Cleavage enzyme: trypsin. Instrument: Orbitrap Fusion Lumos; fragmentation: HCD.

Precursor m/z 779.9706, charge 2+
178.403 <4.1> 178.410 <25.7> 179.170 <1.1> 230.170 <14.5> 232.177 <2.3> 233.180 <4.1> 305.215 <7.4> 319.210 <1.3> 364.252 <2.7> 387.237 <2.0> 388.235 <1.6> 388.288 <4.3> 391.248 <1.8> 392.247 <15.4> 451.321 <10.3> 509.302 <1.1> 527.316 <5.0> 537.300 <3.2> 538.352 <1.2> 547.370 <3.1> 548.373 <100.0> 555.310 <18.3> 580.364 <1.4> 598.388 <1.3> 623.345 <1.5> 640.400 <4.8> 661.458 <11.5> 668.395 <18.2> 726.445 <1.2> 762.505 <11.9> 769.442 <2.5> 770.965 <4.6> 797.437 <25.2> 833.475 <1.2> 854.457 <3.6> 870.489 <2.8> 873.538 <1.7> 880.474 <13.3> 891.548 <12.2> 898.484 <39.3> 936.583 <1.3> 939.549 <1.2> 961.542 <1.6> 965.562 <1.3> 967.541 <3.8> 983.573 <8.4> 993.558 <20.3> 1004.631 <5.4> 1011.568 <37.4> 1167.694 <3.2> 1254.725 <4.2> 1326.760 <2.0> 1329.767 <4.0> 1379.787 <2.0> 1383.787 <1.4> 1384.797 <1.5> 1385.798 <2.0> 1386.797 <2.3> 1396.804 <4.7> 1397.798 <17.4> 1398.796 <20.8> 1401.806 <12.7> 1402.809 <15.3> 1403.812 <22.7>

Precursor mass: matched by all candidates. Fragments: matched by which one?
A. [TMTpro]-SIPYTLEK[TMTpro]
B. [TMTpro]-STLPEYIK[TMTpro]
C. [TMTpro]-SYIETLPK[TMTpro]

Option C: [TMTpro]-SYIETLPK[TMTpro]. Matched b and y ions by option: 4 for A, 3 for B and 13 for C.

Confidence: confident
Fragment annotation: 548.373 -> y2; 898.484 -> b5; 1011.568 -> b6; 797.437 -> b4; 993.558 -> b6-H2O; 555.310 -> b2; 668.395 -> b3; 392.247 -> b1; 880.474 -> b5-H2O; 891.548 -> y5; 762.505 -> y4; 661.458 -> y3; 451.321 -> y1; 983.573 -> a6; 305.215 -> tag ion; 1004.631 -> y6; 527.316 -> a2; 640.400 -> a3; 770.965 -> precursor-H2O^2; 537.300 -> b2-H2O; 1167.694 -> y7; 870.489 -> a5; 364.252 -> a1; 769.442 -> a4; 873.538 -> y5-H2O